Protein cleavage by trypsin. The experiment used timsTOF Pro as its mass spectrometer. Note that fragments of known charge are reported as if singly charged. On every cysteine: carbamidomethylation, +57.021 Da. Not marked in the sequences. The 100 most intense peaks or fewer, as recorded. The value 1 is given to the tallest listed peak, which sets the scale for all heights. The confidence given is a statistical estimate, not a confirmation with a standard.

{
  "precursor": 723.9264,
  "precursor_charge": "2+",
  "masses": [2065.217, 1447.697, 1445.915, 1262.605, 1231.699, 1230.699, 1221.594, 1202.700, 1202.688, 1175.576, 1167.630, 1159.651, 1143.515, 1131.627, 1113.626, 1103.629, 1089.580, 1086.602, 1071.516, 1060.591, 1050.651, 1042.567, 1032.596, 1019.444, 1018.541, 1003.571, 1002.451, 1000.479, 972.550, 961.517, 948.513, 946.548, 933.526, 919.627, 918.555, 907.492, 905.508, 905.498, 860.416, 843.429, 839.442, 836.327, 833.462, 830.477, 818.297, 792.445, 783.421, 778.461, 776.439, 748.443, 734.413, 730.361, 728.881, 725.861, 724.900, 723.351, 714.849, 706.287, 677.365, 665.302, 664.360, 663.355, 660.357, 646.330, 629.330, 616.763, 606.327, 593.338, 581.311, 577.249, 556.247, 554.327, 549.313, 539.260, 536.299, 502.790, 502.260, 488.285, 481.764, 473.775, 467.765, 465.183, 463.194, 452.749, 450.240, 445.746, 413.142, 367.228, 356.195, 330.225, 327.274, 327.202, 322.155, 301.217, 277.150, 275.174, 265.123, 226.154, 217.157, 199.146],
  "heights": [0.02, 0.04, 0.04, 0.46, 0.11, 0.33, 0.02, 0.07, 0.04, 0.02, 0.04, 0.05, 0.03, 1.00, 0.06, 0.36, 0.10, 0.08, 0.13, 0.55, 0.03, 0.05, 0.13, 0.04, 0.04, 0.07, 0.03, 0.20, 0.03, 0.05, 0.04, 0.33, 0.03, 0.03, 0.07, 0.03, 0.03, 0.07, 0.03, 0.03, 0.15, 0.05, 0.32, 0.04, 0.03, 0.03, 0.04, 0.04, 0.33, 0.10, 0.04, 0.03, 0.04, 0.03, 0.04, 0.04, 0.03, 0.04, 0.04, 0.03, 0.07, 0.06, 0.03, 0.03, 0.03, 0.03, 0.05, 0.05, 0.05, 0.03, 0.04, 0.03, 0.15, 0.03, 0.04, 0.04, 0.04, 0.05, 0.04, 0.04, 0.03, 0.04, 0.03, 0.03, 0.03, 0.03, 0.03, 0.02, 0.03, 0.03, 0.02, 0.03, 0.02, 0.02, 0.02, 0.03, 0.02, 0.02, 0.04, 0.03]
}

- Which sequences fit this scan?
  VALQHNLGLGGAVVV
Assignment confidence: 99%

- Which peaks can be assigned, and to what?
  b12 at 1131.627; b11 at 1060.591; a12 at 1103.629; b13 at 1230.699; b7 at 776.439; b9 at 946.548; b8 at 833.462; b5 at 549.313; a11 at 1032.596; b13 M+1 at 1231.699; a7 at 748.443; b10 at 1003.571; a9 at 918.555; a13 at 1202.700; b6 at 663.355; b12-18 at 1113.626; b11-18 at 1042.567; y2 at 217.157; b9(2+) at 473.775; y2-18 at 199.146; internal GAVV at 327.202; b6-17 at 646.330

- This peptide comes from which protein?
  Sterol carrier protein 2 (Scp2, P32020), residues 386 to 400.